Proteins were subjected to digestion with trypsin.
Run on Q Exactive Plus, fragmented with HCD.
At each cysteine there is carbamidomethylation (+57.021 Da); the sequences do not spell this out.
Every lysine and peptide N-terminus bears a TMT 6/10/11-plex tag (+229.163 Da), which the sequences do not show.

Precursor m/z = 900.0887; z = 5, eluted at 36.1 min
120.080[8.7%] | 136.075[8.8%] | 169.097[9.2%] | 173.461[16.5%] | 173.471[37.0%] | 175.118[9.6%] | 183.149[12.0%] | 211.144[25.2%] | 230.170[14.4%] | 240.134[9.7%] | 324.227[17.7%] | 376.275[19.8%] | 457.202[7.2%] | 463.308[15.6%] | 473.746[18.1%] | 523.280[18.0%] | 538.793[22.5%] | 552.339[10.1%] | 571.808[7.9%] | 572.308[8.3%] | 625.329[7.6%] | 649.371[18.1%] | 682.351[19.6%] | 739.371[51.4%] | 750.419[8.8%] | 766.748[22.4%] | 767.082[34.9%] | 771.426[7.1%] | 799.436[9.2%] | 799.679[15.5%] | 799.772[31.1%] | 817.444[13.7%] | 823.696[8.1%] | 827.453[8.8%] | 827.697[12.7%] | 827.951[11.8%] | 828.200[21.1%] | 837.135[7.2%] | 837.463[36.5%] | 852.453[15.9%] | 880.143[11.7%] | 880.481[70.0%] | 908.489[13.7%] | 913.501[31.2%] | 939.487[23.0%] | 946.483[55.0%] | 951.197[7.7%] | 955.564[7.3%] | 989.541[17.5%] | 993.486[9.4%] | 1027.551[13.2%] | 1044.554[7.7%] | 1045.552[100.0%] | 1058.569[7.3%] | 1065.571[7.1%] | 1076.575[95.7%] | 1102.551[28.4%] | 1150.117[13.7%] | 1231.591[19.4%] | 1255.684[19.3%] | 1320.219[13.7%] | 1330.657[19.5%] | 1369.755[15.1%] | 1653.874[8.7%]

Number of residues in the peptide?
The peptide is 32 residues long.

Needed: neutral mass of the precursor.
From (m/z − 1.00728) × 5 we get 4495.407 Da.

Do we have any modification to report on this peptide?
Negative.

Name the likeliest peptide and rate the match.
HKIEDELEKVCNDVLEVLDNNLIPAASTGESK
ID confidence: 99%
Could also be: n/a

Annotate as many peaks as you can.
  230.170 tag ion
  240.134 internal PAA
  324.227 internal LIP
  376.275 y1
  457.202 internal LDNN
  463.308 y2
  538.793 y9++
  649.371 y4
  750.419 y5
  766.748 b13+++
  767.082 b13+++ M+1
  799.772 b14+++
  880.481 b16+++
  908.489 y7
  913.501 b17+++
  951.197 b18+++
  989.541 b19+++
  1027.551 b20+++
  1058.569 y25+++
  1065.571 b21+++
  1076.575 y9
  1320.219 b16++
  1369.755 b17++

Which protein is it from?
14-3-3 domain-containing protein (CTHT_0054160, G0SBN0, Chaetomium thermophilum), residues 88 to 119.